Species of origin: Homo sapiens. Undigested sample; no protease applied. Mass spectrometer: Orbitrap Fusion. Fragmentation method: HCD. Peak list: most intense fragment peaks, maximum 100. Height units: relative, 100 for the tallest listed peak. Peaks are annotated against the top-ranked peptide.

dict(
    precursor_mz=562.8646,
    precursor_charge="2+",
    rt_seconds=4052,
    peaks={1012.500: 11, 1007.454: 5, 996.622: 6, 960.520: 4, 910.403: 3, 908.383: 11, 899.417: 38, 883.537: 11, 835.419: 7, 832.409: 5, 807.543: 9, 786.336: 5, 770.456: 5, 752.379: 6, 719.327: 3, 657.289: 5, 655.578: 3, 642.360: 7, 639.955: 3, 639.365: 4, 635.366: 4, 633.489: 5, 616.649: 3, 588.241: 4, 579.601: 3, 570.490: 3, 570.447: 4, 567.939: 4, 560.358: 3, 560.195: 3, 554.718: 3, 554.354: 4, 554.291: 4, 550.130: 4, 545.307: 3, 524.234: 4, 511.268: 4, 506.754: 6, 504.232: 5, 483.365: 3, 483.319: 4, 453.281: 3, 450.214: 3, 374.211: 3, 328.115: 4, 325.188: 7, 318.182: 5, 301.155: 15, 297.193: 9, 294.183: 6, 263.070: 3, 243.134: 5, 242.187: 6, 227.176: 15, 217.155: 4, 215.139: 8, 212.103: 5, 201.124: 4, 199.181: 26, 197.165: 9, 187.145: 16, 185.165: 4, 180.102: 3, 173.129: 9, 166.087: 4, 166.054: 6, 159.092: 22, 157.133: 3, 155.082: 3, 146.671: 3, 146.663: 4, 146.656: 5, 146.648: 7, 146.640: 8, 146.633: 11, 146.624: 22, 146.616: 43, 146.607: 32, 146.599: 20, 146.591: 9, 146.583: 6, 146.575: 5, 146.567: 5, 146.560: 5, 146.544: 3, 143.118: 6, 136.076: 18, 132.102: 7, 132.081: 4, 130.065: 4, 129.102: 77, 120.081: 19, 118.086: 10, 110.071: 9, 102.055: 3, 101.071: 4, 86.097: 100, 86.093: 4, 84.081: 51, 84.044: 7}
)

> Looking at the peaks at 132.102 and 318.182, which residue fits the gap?
The gap is 186.080, which matches tryptophan (W), residue mass 186.079.

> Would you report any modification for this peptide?
No.

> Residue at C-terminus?
Leucine or isoleucine, symbol L/I.

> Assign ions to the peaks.
132.102,y1 +I
318.182,y2 +W
545.307,y5 +GGI
642.360,y6 +P
770.456,y7 +K
883.537,y8 +L
996.622,y9 +I
242.187,b2 +KI
483.365,b4 +LK
807.543,b8
554.354,precursor-NH3²⁺
84.081,imm(K-NH3)
86.097,imm(L/I)
159.092,imm(W)

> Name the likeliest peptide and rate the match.
#1 KILKPGGIWI, 0.99

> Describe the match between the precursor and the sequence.
Calculated m/z 562.8632 implies an error of +2.6 ppm.

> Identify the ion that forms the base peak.
That's imm(L/I) at m/z 86.097, in other words the immonium ion of leucine or isoleucine.